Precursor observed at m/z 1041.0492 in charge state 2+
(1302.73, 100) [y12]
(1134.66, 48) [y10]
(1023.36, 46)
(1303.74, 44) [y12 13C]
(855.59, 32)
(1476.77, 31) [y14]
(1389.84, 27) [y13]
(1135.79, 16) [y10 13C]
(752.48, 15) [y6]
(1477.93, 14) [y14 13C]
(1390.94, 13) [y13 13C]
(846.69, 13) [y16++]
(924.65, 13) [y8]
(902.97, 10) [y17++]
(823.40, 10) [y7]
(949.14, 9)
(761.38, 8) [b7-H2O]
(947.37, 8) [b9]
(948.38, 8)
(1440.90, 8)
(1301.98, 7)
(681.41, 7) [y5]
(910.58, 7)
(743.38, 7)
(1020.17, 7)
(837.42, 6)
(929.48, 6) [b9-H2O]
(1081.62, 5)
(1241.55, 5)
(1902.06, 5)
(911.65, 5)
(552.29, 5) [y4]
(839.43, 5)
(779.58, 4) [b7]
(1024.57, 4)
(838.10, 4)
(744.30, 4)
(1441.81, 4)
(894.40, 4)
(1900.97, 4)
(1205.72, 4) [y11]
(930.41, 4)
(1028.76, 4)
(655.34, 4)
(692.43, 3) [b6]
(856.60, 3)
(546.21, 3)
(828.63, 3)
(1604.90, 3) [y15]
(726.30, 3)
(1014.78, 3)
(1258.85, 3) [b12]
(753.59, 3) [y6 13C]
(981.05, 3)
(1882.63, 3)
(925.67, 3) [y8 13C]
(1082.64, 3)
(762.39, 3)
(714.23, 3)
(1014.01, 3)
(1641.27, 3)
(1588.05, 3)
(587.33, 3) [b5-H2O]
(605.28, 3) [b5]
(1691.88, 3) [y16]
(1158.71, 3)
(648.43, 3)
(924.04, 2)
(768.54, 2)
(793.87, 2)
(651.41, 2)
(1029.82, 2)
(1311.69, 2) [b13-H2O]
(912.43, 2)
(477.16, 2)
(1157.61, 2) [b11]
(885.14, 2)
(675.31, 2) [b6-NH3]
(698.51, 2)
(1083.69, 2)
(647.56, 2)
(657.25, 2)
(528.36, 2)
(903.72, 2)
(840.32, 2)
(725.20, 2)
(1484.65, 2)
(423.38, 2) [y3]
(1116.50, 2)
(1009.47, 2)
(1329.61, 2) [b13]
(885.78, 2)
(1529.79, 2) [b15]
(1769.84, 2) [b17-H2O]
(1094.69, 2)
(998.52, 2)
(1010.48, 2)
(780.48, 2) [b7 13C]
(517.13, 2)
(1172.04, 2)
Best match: YLLSQSSPAPLTAAEEELR[+6.0201] - near certain
Chemical formula: C85[13C]6H147N23O32
Precursor mass error: +2.6 ppm
Bond coverage: 14 of 18
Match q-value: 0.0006
Residues the ladder does not order: Y1-L2, P10-L11, E17-R19

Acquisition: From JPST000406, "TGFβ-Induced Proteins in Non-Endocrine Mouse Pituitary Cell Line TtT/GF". Sample: Mus musculus. The protease used was trypsin. The instrument used was LTQ Orbitrap. Fragment masses are of low resolution, good to about 0.5 m/z.